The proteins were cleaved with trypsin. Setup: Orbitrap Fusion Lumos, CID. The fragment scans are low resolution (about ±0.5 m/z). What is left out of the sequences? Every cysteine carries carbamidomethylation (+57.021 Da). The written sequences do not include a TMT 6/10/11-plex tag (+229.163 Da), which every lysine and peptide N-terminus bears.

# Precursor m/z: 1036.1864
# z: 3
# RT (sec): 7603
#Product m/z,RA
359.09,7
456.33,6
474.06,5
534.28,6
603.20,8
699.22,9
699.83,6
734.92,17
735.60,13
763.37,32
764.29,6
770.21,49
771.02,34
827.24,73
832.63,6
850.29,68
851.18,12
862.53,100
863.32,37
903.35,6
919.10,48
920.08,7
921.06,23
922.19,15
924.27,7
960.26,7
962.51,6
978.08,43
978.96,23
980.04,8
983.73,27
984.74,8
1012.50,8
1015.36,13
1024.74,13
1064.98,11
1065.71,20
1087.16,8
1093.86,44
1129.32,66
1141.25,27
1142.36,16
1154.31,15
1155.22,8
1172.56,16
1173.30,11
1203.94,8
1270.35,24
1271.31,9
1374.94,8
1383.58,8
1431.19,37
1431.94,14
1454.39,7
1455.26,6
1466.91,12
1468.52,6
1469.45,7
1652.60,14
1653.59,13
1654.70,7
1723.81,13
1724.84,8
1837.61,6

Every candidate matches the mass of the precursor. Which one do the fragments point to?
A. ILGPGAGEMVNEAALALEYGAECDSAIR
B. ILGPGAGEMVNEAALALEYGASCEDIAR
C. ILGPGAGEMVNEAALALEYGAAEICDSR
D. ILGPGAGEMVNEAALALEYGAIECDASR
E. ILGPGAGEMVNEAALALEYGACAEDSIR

B (ILGPGAGEMVNEAALALEYGASCEDIAR).

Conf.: 99%
Annotation: y3 (359.09) | y4 (474.06) | y5 (603.20) | y6 (763.37) | y7 (850.29) | y8 (921.06) | y9 (978.08) | y10 (1141.25) | y11 (1270.35) | y12 (1383.58) | y13 (1454.39) | b2 (456.33) | b8 (924.27) | b10 (1154.31) | b12++ (699.22) | b13 (1468.52) | b13++ (734.92) | b14++ (770.21) | b15 (1652.60) | b15++ (827.24) | b16 (1723.81) | b16++ (862.53) | b17++ (919.10) | b18++ (983.73) | b19++ (1064.98) | b20++ (1093.86) | b21++ (1129.32) | b22++ (1172.56) | b25++ (1374.94) | b26++ (1431.19) | b27++ (1466.91) | y8-H2O (903.35) | y9-H2O (960.26) | y6 M+1 (764.29) | y7 M+1 (851.18) | y8 M+1 (922.19) | y9 M+1 (978.96) | y10 M+1 (1142.36) | b10 M+1 (1155.22) | y11 M+1 (1271.31) | y13 M+1 (1455.26) | b15 M+1 (1653.59) | b16 M+1 (1724.84)